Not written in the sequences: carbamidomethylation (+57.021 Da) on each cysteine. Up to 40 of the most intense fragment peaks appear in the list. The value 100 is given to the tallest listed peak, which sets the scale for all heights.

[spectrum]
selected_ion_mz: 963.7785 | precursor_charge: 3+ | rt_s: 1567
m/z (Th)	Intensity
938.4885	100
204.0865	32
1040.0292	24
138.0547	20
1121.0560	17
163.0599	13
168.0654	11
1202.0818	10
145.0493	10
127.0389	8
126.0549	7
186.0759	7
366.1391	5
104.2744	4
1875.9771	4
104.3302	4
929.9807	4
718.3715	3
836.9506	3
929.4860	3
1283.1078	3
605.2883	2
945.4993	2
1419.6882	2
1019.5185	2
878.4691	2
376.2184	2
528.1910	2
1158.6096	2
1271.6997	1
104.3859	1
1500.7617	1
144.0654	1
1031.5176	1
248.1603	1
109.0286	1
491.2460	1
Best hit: SARN(HexNAc2Hex5)VTVNILNDQTK
How sure: 0.90
Close rivals: none
PTMs: an N-glycan of composition HexNAc2Hex5 on N4 | Elemental formula: C115H197N25O60 | Intensity explained: 47% | Bond coverage: 6 of 14 | Taxon: Homo sapiens | Neutral mass: 2888.314 Da | Residues whose order the peaks leave open: S1-V7, N8-I9, T14-K15
Peak identities: 204.09 is oxonium HexNAc, 1040.03 is Y2^2, 138.05 is oxonium HexNAc fragment, 1121.06 is Y3^2, 168.07 is oxonium HexNAc-2H2O, 1202.08 is Y4^2, 186.08 is oxonium HexNAc-H2O, 366.14 is oxonium HexHexNAc, 1875.98 is Y1, 718.37 is y6, 836.95 is Y0^2, 1283.11 is Y5^2, 605.29 is y5, 945.50 is y8, 376.22 is y3, 528.19 is oxonium Hex2HexNAc, 144.07 is oxonium HexNAc fragment, 248.16 is y2, 491.25 is y4

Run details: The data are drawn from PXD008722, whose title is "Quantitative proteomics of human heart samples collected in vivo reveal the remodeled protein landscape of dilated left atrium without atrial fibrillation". The sample analysed here came from Homo sapiens. Sample details: material: right atrium biopsy; clinical group: mitral valve regurgitation; fraction: 11. Proteins were cut into peptides with trypsin. Peptides were fragmented with HCD and the spectra were recorded on Q Exactive.